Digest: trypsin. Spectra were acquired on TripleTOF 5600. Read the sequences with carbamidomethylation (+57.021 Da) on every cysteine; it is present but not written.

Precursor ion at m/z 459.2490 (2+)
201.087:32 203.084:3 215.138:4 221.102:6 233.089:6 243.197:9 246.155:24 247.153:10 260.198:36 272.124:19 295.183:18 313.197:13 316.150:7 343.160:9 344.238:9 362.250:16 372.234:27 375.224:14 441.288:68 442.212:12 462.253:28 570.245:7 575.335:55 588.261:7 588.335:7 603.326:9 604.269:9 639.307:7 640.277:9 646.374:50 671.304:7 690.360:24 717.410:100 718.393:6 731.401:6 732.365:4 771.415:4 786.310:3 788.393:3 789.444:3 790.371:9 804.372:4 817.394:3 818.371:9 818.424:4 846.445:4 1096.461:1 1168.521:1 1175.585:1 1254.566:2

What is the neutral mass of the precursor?
First m/z − 1.00728, then × 2: 916.483 Da.

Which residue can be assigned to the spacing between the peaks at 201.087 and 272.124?
The gap amounts to 71.037; the matching residue is alanine (A) at residue mass 71.037.

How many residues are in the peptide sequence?
9 residues in total.

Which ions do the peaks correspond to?
| m/z | ion |
|---|---|
| 260.198 | y(2) +IK |
| 375.224 | y(3) +D |
| 462.253 | y(4) +S |
| 575.335 | y(5) +I |
| 646.374 | y(6) +A |
| 717.410 | y(7) +A |
| 846.445 | y(8) +E |
| 201.087 | b(2) +AE |
| 272.124 | b(3) +A |
| 343.160 | b(4) +A |
| 316.150 | int ISD |

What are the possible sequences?
1. AEAAISDIK, probability 99%

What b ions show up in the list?
b2, b3 and b4.

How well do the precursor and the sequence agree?
Calculated m/z: 459.2506; error: -3.4 ppm.